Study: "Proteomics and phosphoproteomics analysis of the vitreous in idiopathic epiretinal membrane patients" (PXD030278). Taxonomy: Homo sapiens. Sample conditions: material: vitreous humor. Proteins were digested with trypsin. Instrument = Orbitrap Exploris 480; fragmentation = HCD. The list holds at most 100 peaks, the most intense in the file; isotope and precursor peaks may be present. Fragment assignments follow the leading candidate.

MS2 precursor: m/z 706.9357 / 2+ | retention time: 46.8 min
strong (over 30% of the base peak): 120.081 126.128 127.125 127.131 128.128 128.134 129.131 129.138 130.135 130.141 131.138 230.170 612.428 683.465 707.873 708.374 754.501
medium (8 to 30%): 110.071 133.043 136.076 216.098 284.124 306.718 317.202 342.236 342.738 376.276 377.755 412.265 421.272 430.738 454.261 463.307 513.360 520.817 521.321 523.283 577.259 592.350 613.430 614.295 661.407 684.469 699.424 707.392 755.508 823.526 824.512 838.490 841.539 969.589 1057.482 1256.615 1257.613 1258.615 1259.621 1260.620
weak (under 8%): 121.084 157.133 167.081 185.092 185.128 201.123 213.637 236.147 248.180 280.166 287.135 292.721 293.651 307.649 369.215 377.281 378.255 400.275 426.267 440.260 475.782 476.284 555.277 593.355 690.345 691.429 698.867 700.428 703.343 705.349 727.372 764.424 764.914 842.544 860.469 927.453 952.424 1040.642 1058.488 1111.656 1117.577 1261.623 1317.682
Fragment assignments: 400.275 (b1+ +[TMT6plex]-K[Acetyl]), 513.360 (b2+ +L), 612.428 (b3+ +V), 683.465 (b4+ +A), 754.501 (b5+ +A), 841.539 (b6+ +S), 421.272 (b6++), 969.589 (b7+ +Q), 1040.642 (b8+ +A), 520.817 (b8++), 1111.656 (b9+ +A), 823.526 (b6-H2O+), 824.512 (b6-NH3+), 412.265 (b6-H2O++), 287.135 (int(ASQ)), 230.170 (cleaved tag), 126.128 (tag reporter), 127.125 (tag reporter), 127.131 (tag reporter), 128.128 (tag reporter), 128.134 (tag reporter), 129.131 (tag reporter), 129.138 (tag reporter), 130.135 (tag reporter), 130.141 (tag reporter), 131.138 (tag reporter), 521.321 (b8++ isotope), 613.430 (b3+ isotope), 684.469 (b4+ isotope), 755.508 (b5+ isotope), 842.544 (b6+ isotope)
Ranking:
1) [TMT6plex]-K[Acetyl]LVAASQAALGL	0.90
Mods: a TMT 6/10/11-plex tag on the N-terminus and acetylation on K1 | Elemental formula: C61[13C]4H114N15[15N]O18 | Calculated monoisotopic mass: 1411.8602 Da | Explained intensity: 47% | Backbone bonds with an ion: 9 of 11 | Protein: Albumin (ALB, P02768) | Organism: Homo sapiens | Measured neutral mass: 1411.857 Da | Stretches of unproven order: L10-L12